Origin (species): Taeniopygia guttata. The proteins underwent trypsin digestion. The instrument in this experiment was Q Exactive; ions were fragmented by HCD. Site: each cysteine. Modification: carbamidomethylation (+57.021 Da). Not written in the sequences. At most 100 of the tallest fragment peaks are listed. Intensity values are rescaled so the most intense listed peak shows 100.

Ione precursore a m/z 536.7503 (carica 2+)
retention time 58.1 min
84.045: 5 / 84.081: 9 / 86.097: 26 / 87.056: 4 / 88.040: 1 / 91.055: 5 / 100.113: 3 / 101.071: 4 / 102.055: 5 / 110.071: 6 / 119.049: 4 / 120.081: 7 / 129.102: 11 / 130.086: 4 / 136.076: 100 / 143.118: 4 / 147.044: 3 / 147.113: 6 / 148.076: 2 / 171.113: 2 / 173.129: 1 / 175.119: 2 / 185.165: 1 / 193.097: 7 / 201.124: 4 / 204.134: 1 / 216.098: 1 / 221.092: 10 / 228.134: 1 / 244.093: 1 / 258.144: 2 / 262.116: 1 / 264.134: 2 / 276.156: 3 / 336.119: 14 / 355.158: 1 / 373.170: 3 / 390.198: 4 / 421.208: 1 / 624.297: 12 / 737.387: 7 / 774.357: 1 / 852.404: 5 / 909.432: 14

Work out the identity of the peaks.
imm(Y)	136.076
imm(L/I)	86.097
b(3)	336.119
y(8)	909.432
y(5)	624.297
y(1)-H2O	129.102
b(2)	221.092
imm(K-NH3)	84.081
a(2)	193.097
imm(F)	120.081
y(6)	737.387
y(1)	147.113
y(7)	852.404
imm(E-H2O)	84.045
imm(E)	102.055
imm(N)	87.056
y(3)	390.198
y(1)-NH3	130.086
int. LS	201.124
y(3)-NH3	373.170
y(2)	276.156
y(2)-H2O	258.144
int. NE-CO	216.098
int. NE	244.093
int. LS-CO	173.129
imm(D)	88.040

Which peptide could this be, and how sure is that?
YGDLSFNEK - confident, 99%

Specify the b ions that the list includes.
b2 and b3.